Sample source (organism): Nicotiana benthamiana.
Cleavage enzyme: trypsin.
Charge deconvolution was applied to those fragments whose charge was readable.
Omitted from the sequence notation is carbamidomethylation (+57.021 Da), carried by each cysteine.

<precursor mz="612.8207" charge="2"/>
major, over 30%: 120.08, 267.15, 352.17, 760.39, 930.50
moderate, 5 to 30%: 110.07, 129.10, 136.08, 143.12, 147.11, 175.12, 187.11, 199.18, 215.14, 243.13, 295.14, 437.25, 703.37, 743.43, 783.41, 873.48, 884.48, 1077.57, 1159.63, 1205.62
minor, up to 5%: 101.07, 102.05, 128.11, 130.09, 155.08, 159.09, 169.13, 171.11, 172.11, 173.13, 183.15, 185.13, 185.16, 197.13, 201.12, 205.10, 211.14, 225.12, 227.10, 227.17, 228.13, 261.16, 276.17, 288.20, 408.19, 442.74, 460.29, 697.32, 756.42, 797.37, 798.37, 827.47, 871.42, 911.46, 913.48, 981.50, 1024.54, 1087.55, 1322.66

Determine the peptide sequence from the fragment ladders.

The 2+ precursor ion, m/z 612.8207, has neutral mass 1223.627 Da.

y series, C-terminal end first, starting from the mass of water plus a proton (19.018):
y1 175.12: +156.10 = R
y2 276.17: +101.05 = T
y4 460.29: +184.12 = maybe A + L/I; order not shown
y6 703.37: +243.08 = maybe D + Q, or E + N; order not shown
y7 760.39: +57.02 = G
y8 873.48: +113.09 = L/I
y9 930.50: +57.02 = G
y10 1077.57: +147.07 = F
Beyond the last y ion, up to the whole peptide (MH+): 147.06 = F

Start at 1.007 (a proton) and follow the b series from the N-terminus:
b2 295.14: +294.13 = maybe F + F
b3 352.17: +57.03 = G

Partial sequence: FFGLG[gap 243.08][gap 184.12]TR. L is written for L/I.

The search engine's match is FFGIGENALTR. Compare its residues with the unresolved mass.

243.08 = EN (calculated 243.086)
184.12 = AL (calculated 184.121)
Peptide mass: 1223.630 Da (calculated).

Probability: 0.99
Marked peaks: 102.05 -> imm(E); 120.08 -> imm(F); 143.12 -> int GI-CO; 171.11 -> int GI; 175.12 -> y1; 185.13 -> int AL; 197.13 -> int LT-H2O; 205.10 -> int FG; 215.14 -> int LT; 228.13 -> int GIG; 267.15 -> a2; 276.17 -> y2; 295.14 -> b2; 352.17 -> b3; 460.29 -> y4; 703.37 -> y6; 760.39 -> y7; 873.48 -> y8; 913.48 -> y9-NH3; 930.50 -> y9; 1077.57 -> y10